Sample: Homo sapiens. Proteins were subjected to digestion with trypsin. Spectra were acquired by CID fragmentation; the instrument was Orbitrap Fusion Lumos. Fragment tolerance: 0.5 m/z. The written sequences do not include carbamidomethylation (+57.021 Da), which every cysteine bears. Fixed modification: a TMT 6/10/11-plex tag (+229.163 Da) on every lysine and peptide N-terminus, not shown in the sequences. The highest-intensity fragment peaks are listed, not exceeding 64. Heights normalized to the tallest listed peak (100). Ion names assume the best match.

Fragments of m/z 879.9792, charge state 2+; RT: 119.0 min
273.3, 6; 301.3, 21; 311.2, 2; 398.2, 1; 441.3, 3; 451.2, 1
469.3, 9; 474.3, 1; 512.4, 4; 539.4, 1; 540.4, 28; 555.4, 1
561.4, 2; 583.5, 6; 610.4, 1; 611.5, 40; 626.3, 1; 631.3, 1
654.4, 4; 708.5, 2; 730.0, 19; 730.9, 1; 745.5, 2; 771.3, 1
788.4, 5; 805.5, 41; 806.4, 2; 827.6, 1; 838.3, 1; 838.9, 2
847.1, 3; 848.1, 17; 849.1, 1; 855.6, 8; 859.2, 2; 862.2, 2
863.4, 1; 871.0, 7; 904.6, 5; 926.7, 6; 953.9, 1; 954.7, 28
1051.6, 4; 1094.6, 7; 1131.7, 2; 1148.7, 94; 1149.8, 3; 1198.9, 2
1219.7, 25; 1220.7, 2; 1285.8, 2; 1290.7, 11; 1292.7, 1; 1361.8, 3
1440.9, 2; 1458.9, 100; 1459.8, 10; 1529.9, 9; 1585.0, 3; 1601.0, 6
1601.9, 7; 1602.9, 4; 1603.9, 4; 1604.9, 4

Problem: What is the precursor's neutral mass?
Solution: The value is 1757.944 Da, the product of (m/z − 1.00728) and 2.

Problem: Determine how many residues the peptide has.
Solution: 16 amino acid residues.

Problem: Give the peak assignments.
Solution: [(561.4, "y6"), (805.5, "y8 +PF"), (904.6, "y9 +V"), (1148.7, "y11 +PF"), (1219.7, "y12 +A"), (1290.7, "y13 +A"), (1361.8, "y14 +A"), (1458.9, "y15 +P"), (730.0, "y15 2+"), (301.3, "b1 +A"), (469.3, "b3 +PA"), (540.4, "b4 +A"), (611.5, "b5 +A"), (855.6, "b7 +PF"), (954.7, "b8 +V"), (1285.8, "b11 +PFS"), (1585.0, "b15"), (788.4, "y8-NH3"), (1440.9, "y15-H2O"), (273.3, "a1"), (441.3, "a3"), (512.4, "a4"), (583.5, "a5"), (926.7, "a8"), (871.0, "prec-H2O 2+"), (806.4, "y8 isotope"), (1149.8, "y11 isotope"), (1220.7, "y12 isotope"), (1459.8, "y15 isotope")]

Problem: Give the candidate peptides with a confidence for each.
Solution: APAAAPFVPFSGGGQR, probability 0.99